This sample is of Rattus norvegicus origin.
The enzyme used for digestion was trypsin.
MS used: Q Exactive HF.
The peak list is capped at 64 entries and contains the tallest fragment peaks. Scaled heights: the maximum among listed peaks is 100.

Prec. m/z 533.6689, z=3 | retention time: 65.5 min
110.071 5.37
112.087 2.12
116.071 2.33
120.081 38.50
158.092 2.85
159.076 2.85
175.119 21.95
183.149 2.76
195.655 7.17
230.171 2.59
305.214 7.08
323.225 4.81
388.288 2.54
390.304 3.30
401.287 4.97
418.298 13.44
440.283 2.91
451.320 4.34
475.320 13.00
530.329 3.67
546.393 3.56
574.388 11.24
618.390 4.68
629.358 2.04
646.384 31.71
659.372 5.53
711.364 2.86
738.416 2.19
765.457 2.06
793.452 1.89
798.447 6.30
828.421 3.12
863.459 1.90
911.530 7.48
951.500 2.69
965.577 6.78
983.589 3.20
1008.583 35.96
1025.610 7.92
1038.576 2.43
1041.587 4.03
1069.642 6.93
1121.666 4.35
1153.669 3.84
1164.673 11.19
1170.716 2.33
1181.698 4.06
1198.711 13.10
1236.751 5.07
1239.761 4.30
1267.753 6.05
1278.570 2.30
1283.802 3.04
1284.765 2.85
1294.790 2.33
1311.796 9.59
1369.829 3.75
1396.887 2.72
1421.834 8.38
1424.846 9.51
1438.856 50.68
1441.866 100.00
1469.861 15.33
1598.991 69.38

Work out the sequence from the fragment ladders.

Precursor m/z 533.6689, charge 3+, neutral mass 1597.985 Da.

y series read C-terminus first; origin at water plus a proton (19.018):
y1 175.119: +156.101 = R
y3 401.287: +226.168 = perhaps L/I + L/I
y4 530.329: +129.042 = E
y5 659.372: +129.043 = E
y ion 1025.610: +366.238 = residues left unassigned
y ion 1181.698: +156.088 = a gap consistent with R, or G + V
From the end of the y ladder to the whole peptide (MH+): 417.29 = L/I with the terminal +304.21

From a start of one proton (1.007), the b ions read from the N-terminal end:
b1 418.298: +417.291 = L/I with the terminal +304.21
b2 475.320: +57.022 = G
b3 574.388: +99.068 = V
b ion 1198.711: +624.323 = residues left unassigned
b ion 1311.796: +113.085 = L/I
Gap from the last b ion to MH+ - H2O: 269.19 = a gap consistent with L/I + R

Between the cleavages of b 1311.796 and y 175.119, by the precursor mass: 113.08 = L/I

That gives (tmtpro)-LGV<gap 366.238>EELLR; these steps do not settle the rest. Read L as L or I.

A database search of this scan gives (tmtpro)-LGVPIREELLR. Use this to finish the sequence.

The gap of 366.238 is PIR, calculated 366.238.
The peptide's calculated mass is 1597.984 Da.

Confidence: 99%
Assigned peaks:
112.087: R-NH3 immonium
158.092: y1-NH3
175.119: y1
305.214: whole tag
390.304: a1
401.287: y3
418.298: b1
475.320: b2
530.329: y4
546.393: a3
574.388: b3
659.372: y5
738.416: internal PIREEL
798.447: y6-NH3
911.530: y7-NH3
1008.583: y8-NH3
1025.610: y8
1164.673: y10-NH3
1170.716: a8
1181.698: y10
1198.711: b8
1283.802: a9
1311.796: b9
1598.991: p